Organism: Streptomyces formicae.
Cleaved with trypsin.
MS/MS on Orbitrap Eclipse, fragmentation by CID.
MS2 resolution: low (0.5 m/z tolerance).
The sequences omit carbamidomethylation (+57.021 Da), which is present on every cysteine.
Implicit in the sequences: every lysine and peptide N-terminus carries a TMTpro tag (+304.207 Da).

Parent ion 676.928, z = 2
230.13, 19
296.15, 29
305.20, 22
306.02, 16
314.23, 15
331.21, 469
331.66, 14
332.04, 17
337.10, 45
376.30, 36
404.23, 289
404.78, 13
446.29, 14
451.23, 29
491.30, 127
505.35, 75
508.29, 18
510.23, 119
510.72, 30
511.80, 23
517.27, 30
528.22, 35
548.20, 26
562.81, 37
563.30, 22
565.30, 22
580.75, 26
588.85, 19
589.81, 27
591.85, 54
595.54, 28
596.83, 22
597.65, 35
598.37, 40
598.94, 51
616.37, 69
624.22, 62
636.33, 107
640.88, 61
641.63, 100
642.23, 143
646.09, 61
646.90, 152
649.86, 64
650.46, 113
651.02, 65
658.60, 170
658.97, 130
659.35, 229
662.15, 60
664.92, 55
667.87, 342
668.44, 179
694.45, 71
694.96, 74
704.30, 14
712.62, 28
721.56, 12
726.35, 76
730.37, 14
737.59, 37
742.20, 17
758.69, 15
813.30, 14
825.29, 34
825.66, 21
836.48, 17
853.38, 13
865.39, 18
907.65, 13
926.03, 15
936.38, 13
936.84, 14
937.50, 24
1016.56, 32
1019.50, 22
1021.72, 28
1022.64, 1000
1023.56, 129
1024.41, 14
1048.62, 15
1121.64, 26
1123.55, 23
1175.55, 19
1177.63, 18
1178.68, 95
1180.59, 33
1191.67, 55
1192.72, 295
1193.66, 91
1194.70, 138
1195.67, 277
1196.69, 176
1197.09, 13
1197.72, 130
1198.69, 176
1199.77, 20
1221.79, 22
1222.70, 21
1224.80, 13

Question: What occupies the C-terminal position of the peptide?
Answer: R, that is, arginine.

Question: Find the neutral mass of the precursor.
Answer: 1351.841 Da, i.e. (m/z − 1.00728) × 2.

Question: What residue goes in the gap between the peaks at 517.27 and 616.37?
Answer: The gap is 99.10, which matches valine (V), residue mass 99.07.

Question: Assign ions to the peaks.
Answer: 331.21 (y3), 517.27 (y5), 616.37 (y6), 737.59 (b1), 1022.64 (b4), 1178.68 (b6), 598.37 (y6-H2O), 667.87 (p-H2O^2), 1023.56 (b4+i)

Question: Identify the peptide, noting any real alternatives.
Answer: KVADGVR
Estimated probability: 95%

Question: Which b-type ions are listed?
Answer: b1, b4 and b6.

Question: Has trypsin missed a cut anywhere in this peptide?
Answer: The chain stayed uncut after K1, which makes 1.